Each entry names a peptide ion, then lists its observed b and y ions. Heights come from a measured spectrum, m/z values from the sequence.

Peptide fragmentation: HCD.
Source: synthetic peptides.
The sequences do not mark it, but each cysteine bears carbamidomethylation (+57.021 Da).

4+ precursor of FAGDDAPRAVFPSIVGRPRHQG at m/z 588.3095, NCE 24
219.11	13	b2
276.13	1	b3
391.16	1	b4
401.90	1	y11+++
500.75	1	b10++
506.19	1	b5
592.00	1	y16+++
602.34	2	y11++
615.68	5	y17+++
654.03	5	y18+++
675.87	1	y12++
692.37	4	y19+++
711.38	100	y20+++
716.38	1	b20+++
735.05	37	y21+++
1000.48	1	b10

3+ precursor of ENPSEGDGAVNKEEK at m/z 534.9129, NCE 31
147.11	16	y1
244.09	13	b2
276.16	13	y2
373.71	7	y6++
437.74	9	y8++
523.76	34	y10++
588.28	17	y11++
631.80	28	y12++
647.34	13	y5
680.32	100	y13++
737.34	6	y14++
746.40	10	y6
874.46	5	y8

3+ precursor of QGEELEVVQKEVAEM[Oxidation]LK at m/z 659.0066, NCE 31
147.11	78	y1
260.20	18	y2
407.23	16	y3
482.26	42	y8++
536.27	14	y4
546.29	19	y9++
595.83	64	y10++
607.31	47	y5
645.36	84	y11++
706.38	19	y6
709.88	100	y12++
766.42	58	y13++
830.94	56	y14++
835.42	48	y7
1091.58	44	y9

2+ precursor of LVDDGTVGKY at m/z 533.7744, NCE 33
182.08	11	y1
213.16	32	b2
310.18	15	y2
328.19	6	b3
367.20	39	y3
443.21	1	b4
466.27	14	y4
477.23	1	y9++
567.31	4	y5
601.28	1	b6
624.34	19	y6
739.36	18	y7
854.39	100	y8
885.47	1	b9
953.46	24	y9

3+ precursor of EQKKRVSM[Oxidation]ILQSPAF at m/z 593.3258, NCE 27
166.09	51	y1
237.12	4	y2
258.11	1	b2
334.18	29	y3
421.21	6	y4
502.27	1	b8++
558.81	3	b9++
615.36	12	b10++
679.38	28	b11++
722.90	100	b12++
760.93	1	y13++
771.43	3	b13++
775.43	8	y7
806.95	87	b14++
1229.70	1	b10

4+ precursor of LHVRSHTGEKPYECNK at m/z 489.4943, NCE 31
147.11	15	y1
251.15	54	b2
365.71	12	b6++
405.68	34	y6++
416.23	6	b7++
421.19	10	y3
469.25	8	b12+++
469.72	7	y7++
509.26	18	b9++
512.26	8	b13+++
535.92	13	y13+++
550.23	14	y4
562.76	9	y9++
565.61	7	b14+++
568.94	100	y14+++
573.31	13	b10++
613.28	17	y10++
614.63	40	y15+++
713.29	16	y5
810.35	31	y6

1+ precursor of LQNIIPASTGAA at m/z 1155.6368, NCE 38
161.09	4	y2
218.11	4	y3
242.15	77	b2
319.16	3	y4
356.19	100	b3
406.19	3	y5
469.28	17	b4
477.23	1	y6
574.28	15	y7
582.36	1	b5
687.37	1	y8

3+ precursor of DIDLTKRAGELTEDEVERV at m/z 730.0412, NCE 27
118.09	2	y1
229.12	37	b2
274.19	10	y2
344.15	55	b3
403.23	8	y3
421.74	3	b7++
457.23	7	b4
485.77	2	b9++
488.73	4	y8++
502.30	15	y4
545.27	2	y9++
550.29	11	b10++
558.28	5	b5
606.83	15	b11++
631.34	22	y5
657.36	10	b12++
721.88	16	b13++
746.37	31	y6
751.88	16	y13++
779.39	19	b14++
815.92	23	y14++
843.91	6	b15++
866.45	60	y15++
875.41	24	y7
893.45	3	b16++
922.99	32	y16++
957.97	2	b17++
976.46	26	y8
980.50	100	y17++
1089.54	6	y9
1099.57	5	b10
1346.64	2	y12

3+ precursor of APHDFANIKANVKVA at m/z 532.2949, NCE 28
169.10	40	b2
189.12	75	y2
306.16	32	b3
317.22	17	y3
421.18	21	b4
587.85	28	y11++
601.37	70	y6
639.83	75	b12++
645.36	45	y12++
703.88	100	b13++
713.89	85	y13++
866.42	50	b8

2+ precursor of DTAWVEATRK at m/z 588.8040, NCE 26
147.11	4	y1
217.08	12	b2
288.12	17	b3
303.21	3	y2
352.21	2	y6++
404.26	6	y3
445.25	43	y7++
474.20	28	b4
475.30	19	y4
480.77	44	y8++
531.29	24	y9++
573.27	13	b5
604.34	82	y5
702.31	3	b6
703.41	100	y6
889.49	49	y7
960.53	17	y8
1030.50	4	b9

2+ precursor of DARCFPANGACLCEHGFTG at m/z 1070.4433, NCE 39
177.09	27	y2
187.07	26	b2
343.17	76	b3
495.22	56	b9++
503.20	50	b4
518.24	70	y5
610.75	19	b11++
650.27	97	b5
818.36	60	b7
932.40	57	b8
989.43	31	b9
1060.46	100	b10
1220.49	58	b11
1333.58	29	b12

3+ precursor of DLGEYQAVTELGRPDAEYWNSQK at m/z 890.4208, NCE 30
147.11	46	y1
229.12	38	b2
286.14	42	b3
362.20	16	y3
415.18	24	b4
476.25	17	y4
578.25	9	b5
662.33	13	y5
725.84	15	y12++
782.38	20	y13++
825.39	11	y6
897.43	73	y15++
946.96	64	y16++
982.48	100	y17++
1046.51	64	y18++
1128.04	50	y19++
1192.56	17	y20++
1221.07	35	y21++